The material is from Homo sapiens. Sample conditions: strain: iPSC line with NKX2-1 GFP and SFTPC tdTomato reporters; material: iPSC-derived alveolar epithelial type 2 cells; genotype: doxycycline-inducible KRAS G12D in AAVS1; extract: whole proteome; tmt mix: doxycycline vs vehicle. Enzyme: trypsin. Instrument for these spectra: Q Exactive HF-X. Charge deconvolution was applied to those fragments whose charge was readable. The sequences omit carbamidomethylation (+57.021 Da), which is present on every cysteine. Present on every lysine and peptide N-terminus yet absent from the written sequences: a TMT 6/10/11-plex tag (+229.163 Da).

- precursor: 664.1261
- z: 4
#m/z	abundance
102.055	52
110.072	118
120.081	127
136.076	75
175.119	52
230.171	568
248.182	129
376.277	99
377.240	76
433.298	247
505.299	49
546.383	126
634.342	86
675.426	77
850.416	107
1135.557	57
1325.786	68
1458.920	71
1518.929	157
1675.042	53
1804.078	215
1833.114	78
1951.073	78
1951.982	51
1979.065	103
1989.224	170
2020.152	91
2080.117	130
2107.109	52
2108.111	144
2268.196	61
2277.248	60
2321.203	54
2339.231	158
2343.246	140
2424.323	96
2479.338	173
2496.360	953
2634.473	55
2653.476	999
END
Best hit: FQESEERPKLFEELGK - secure
PTMs: only the fixed ones
Error: +0.8 ppm
Explained intensity: 59%
Cleavages seen: 10 of 15
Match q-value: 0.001
From protein: Heat shock 70 kDa protein 4 (HSPA4, P34932)
Position in protein: 689-704
Species: Homo sapiens
Measured neutral mass: 2652.475 Da
Order not shown by the fragments: S4-E5, P8-E12
Peak annotations:
376.277: y1
433.298: y2
546.383: y3
675.426: y4
1518.929: y9
1675.042: y10
1804.078: y11
2020.152: y13
2277.248: y15
377.240: b1
505.299: b2
634.342: b3
850.416: b5
1135.557: b7
1979.065: b12
2108.111: b13
1951.073: a12
2080.117: a13
2653.476: parent
102.055: imm(E)
120.081: imm(F)
230.171: tag ion